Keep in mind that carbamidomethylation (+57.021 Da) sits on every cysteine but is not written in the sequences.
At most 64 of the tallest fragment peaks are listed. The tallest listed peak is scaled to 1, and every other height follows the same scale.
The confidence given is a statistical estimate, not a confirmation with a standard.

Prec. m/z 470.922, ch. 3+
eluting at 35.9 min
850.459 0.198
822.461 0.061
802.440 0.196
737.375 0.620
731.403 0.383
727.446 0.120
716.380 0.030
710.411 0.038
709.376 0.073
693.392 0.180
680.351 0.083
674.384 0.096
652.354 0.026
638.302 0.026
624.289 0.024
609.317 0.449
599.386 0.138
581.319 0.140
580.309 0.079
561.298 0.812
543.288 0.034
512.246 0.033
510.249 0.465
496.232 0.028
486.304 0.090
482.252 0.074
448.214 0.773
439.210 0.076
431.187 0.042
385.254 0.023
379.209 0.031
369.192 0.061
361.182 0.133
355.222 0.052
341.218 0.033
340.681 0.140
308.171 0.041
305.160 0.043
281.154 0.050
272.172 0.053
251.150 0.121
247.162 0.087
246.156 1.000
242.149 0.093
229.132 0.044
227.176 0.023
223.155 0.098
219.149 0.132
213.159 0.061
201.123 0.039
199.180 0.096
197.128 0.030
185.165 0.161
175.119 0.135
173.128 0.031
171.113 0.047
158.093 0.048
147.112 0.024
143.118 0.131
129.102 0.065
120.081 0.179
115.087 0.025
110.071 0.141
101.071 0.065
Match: HIGMAVAGLISDAR
Probability: 0.99
Modified residues: none | Elemental formula: C60H103N19O18S | Monoisotopic mass: 1409.7449 Da | Backbone bonds with an ion: 12 of 13 | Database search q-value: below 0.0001 | Protein: Proteasome subunit alpha type (NEZAVI_LOCUS864, A0A9P0GVJ4) | Protein positions: 73-86 | Neutral mass: 1409.744 Da
Ion assignments:
850.459 0.198 [b9]
822.461 0.061 [a9]
802.440 0.196 [y8]
737.375 0.620 [b8]
731.403 0.383 [y7]
727.446 0.120 [none]
716.380 0.030 [none]
710.411 0.038 [none]
709.376 0.073 [a8]
693.392 0.180 [none]
680.351 0.083 [b7]
674.384 0.096 [y6]
652.354 0.026 [a7]
638.302 0.026 [none]
624.289 0.024 [none]
609.317 0.449 [b6]
599.386 0.138 [none]
581.319 0.140 [a6]
580.309 0.079 [none]
561.298 0.812 [y5]
543.288 0.034 [y5-H2O]
512.246 0.033 [none]
510.249 0.465 [b5]
496.232 0.028 [none]
486.304 0.090 [none]
482.252 0.074 [a5]
448.214 0.773 [y4]
439.210 0.076 [b4]
431.187 0.042 [y4-NH3]
385.254 0.023 [none]
379.209 0.031 [none]
369.192 0.061 [b8++]
361.182 0.133 [y3]
355.222 0.052 [none]
341.218 0.033 [int VAGL]
340.681 0.140 [b7++]
308.171 0.041 [b3]
305.160 0.043 [b6++]
281.154 0.050 [y5++]
272.172 0.053 [none]
251.150 0.121 [b2]
247.162 0.087 [none]
246.156 1.000 [y2]
242.149 0.093 [int AVA]
229.132 0.044 [y2-NH3]
227.176 0.023 [int LI]
223.155 0.098 [a2]
219.149 0.132 [none]
213.159 0.061 [none]
201.123 0.039 [int IS]
199.180 0.096 [int LI-CO]
197.128 0.030 [none]
185.165 0.161 [none]
175.119 0.135 [y1]
173.128 0.031 [int IS-CO]
171.113 0.047 [int IG]
158.093 0.048 [y1-NH3]
147.112 0.024 [none]
143.118 0.131 [int IG-CO]
129.102 0.065 [none]
120.081 0.179 [none]
115.087 0.025 [none]
110.071 0.141 [imm(H)]
101.071 0.065 [none]

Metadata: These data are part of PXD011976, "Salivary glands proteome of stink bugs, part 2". Organism of origin: Nezara viridula. Sample conditions: material: salivary glands; sex and stage: mature female; extract: soluble protein extract, trypsin digest. Digest: trypsin. Spectrometer: Q Exactive Plus.